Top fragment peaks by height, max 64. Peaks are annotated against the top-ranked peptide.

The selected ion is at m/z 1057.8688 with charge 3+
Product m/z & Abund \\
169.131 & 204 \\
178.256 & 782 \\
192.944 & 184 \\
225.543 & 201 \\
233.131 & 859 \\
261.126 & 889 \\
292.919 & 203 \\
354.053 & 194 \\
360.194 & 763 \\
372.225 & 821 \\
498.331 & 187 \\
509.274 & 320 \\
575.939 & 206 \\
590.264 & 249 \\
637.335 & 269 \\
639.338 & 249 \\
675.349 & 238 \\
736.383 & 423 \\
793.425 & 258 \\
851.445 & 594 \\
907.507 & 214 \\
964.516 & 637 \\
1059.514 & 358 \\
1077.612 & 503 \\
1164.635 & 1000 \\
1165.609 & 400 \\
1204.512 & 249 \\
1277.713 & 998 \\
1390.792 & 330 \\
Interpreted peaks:
y4 372.225
y5 +H 509.274
y6 +Q 637.335
y8 +DV 851.445
y9 +L 964.516
y10 +L 1077.612
y11 +S 1164.635
y12 +L 1277.713
y13 +I 1390.792
b2 +M[Oxidation]L 261.126
b3 +V 360.194
a2 233.131
Interpretation: M[Oxidation]LVDDIGDFTVTNDGATILSLLDVQHPAGK
Estimated confidence: 0.90
Runners-up: none
Molecular formula: C138H223N35O48S | Theoretical neutral mass: 3170.5805 Da | Explained intensity: 62% | Bonds covered: 11 of 29 | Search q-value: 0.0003 | Precursor neutral mass: 3170.585 Da

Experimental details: Digestion was done with trypsin. Spectra were acquired by HCD fragmentation.